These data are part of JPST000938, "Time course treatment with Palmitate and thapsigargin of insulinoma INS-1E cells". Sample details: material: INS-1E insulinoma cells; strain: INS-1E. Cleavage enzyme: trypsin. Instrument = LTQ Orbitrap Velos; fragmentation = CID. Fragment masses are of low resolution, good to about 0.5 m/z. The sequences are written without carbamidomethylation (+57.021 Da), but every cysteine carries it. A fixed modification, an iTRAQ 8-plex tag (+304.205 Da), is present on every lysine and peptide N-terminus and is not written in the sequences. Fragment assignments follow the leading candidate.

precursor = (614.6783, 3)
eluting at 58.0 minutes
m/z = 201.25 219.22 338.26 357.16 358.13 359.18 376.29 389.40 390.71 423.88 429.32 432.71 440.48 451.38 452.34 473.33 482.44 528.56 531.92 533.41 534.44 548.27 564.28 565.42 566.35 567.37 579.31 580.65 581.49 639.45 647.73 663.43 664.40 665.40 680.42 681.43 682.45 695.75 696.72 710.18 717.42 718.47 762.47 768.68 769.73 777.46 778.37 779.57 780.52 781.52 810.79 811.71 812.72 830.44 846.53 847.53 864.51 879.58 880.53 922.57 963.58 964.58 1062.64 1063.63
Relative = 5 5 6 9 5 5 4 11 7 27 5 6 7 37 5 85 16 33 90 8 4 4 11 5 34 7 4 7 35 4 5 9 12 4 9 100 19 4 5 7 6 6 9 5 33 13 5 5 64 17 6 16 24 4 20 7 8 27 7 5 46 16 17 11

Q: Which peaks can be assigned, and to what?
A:
451.38 y1 +K
566.35 y2 +D
681.43 y3 +D
780.52 y4 +V
879.58 y5 +V
440.48 y5^2
533.41 y7^2 +SV
376.29 b1 +A
664.40 b3 +CQ
777.46 b4 +L
389.40 b4^2
864.51 b5 +S
963.58 b6 +V
482.44 b6^2
1062.64 b7 +V
531.92 b7^2
581.49 b8^2 +V
663.43 y3-H2O
762.47 y4-H2O
846.53 b5-H2O
423.88 b5-H2O^2
473.33 b6-H2O^2
452.34 y1 13C
567.37 y2 13C
665.40 b3 13C
682.45 y3 13C
778.37 b4 13C
781.52 y4 13C
880.53 y5 13C
964.58 b6 13C
1063.63 b7 13C

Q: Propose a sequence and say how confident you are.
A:
1) ACQLSVVVDDK | secure, 99%